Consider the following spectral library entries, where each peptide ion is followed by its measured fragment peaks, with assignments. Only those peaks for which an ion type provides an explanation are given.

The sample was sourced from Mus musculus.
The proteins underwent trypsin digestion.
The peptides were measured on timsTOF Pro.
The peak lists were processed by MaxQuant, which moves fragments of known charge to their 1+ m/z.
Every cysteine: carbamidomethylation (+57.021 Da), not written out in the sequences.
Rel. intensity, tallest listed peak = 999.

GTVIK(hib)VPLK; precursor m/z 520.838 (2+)
[258.142,55] "b3"
[357.248,139] "y3"
[371.229,102] "b4"
[392.267,15] "y6++"
[456.319,124] "y4"
[557.365,56] "a5"
[567.349,39] "b5-H2O"
[585.359,73] "b5"
[666.421,20] "b6-H2O"
[670.448,974] "y5"
[783.534,999] "y6"
[882.602,685] "y7"
[1040.669,80] "precursor"
Probability: 90%